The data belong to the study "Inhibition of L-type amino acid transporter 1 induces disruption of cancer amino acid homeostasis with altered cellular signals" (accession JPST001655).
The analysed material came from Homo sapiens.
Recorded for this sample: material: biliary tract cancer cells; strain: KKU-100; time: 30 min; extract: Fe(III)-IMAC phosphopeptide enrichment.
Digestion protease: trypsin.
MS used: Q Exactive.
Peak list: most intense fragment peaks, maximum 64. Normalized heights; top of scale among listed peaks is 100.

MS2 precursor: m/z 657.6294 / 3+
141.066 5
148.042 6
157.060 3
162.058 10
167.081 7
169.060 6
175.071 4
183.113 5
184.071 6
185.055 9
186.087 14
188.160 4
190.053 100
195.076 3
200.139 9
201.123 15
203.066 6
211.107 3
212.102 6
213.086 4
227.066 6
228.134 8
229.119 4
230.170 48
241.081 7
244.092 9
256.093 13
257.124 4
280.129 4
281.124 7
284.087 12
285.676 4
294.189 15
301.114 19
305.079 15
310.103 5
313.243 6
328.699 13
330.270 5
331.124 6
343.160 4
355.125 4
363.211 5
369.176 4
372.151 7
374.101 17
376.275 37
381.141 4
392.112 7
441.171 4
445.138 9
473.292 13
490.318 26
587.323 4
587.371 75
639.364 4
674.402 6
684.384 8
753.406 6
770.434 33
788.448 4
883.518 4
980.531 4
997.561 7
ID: [+42.0106]-M[+15.9949]DSAGQDINLNS[+79.9663]PNK[+229.1629], almost certain
PTMs: acetylation on the N-terminus, oxidation on M1, phosphorylation on S12 and a TMT 6/10/11-plex tag on K15 | Chemical formula: C74[13C]4H129N21[15N]O33PS | Calculated monoisotopic mass: 1969.8655 Da | Backbone bonds with an ion: 6 of 14 | Source protein: Tumor protein D54 (TPD52L2, O43399) | Location: 1-15 | Protein's organism: Homo sapiens | Precursor neutral mass: 1969.866 Da | Stretches of unproven order: A4-S12
Ion assignments: 162.058 = a1, 175.071 = int(DS-CO), 185.055 = int(DS-H2O), 186.087 = int(GQ), 190.053 = b1, 200.139 = int(IN-CO), 201.123 = int(DI-CO), 203.066 = int(DS), 212.102 = int(PN), 228.134 = int(IN), 229.119 = int(DI), 230.170 = tag ion, 241.081 = b2-CH4SO, 244.092 = int(QD), 257.124 = int(AGQ), 285.676 = y3-NH3²⁺, 294.189 = y3²⁺, 301.114 = int(GQD), 305.079 = b2, 328.699 = y4-H3PO4²⁺, 331.124 = int(DSAG), 343.160 = int(DIN), 369.176 = y4-NH3²⁺, 372.151 = int(AGQD), 374.101 = b3-H2O, 376.275 = y1, 392.112 = b3, 445.138 = b4-H2O, 473.292 = y2-NH3, 490.318 = y2, 587.371 = y3, 770.434 = y5-H3PO4, 883.518 = y6-H3PO4, 997.561 = y7-H3PO4